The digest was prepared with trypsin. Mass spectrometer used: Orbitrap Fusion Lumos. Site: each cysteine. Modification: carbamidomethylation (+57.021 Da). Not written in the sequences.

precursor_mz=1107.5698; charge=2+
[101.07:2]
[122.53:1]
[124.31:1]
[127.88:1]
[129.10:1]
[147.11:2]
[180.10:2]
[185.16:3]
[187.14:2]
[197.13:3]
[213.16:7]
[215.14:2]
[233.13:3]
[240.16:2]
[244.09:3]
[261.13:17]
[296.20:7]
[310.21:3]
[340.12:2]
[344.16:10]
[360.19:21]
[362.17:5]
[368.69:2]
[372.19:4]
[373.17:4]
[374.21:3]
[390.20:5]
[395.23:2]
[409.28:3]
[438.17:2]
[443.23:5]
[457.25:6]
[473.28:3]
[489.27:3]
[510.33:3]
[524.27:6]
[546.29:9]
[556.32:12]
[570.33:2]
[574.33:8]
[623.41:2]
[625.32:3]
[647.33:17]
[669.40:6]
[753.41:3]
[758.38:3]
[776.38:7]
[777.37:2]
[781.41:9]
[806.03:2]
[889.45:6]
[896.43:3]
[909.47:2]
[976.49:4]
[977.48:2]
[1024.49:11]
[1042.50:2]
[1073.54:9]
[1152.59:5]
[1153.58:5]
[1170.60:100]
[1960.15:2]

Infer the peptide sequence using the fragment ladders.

The uncharged mass of the precursor at m/z 1107.5698 (2+) is 2213.125 Da.

The y-ion series, read from the C-terminus, with a start of 19.018 (water plus a proton):
y1 147.11: +128.09 = K
y3 390.20: +243.09 = possibly D + Q, or E + N, or G + W
y4 489.27: +99.07 = V
y5 546.29: +57.02 = G
y6 647.33: +101.04 = T
y7 776.38: +129.05 = E
y8 889.45: +113.07 = L/I
y9 976.49: +87.04 = S
y10 1073.54: +97.05 = P
y11 1170.60: +97.06 = P
Intact peptide (MH+) less the final y ion: 1043.53 = a gap of unknown composition

b ladder, starting at 1.007 for a proton, read from the N-terminus:
b2 213.16: +212.15 = possibly L/I + V
b3 360.19: +147.03 = M(+15.99)
b4 473.28: +113.09 = L/I
b5 574.33: +101.05 = T

The complement of y 1170.60 lies 470.21 from b 574.33: a gap of unknown composition

What the steps support is (212.15 Da)M[Oxidation]LT(470.21 Da)PPSLETGV(243.09 Da)K; they leave the rest open. Leu and Ile weigh the same, so both are written L.

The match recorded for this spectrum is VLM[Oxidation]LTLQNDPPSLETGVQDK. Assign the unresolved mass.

212.15: VL, 212.152 by calculation
470.21: LQND, 470.213 by calculation
243.09: QD, 243.086 by calculation
Total: 2213.125 Da calculated, 2213.125 Da from the precursor.

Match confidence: very strong, 99%
Annotated peaks: {"147.11": "y1", "390.20": "y3", "489.27": "y4", "546.29": "y5", "647.33": "y6", "776.38": "y7", "889.45": "y8", "976.49": "y9", "1073.54": "y10", "1170.60": "y11", "213.16": "b2", "360.19": "b3", "473.28": "b4", "574.33": "b5", "129.10": "y1-H2O", "372.19": "y3-H2O", "373.17": "y3-NH3", "1152.59": "y11-H2O", "296.20": "b3-CH4SO", "409.28": "b4-CH4SO", "510.33": "b5-CH4SO", "556.32": "b5-H2O", "623.41": "b6-CH4SO", "669.40": "b6-H2O", "185.16": "a2", "187.14": "int(LT-CO)", "197.13": "int(LT-H2O)", "215.14": "int(LT)", "233.13": "int(LM[Oxidation]-CO)", "244.09": "int(QD)", "261.13": "int(LM[Oxidation])", "344.16": "int(M[Oxidation]LT-H2O)", "362.17": "int(M[Oxidation]LT)", "374.21": "int(LM[Oxidation]L)", "395.23": "int(PPSL)", "524.27": "int(PPSLE)", "625.32": "int(PPSLET)", "101.07": "imm(Q)"}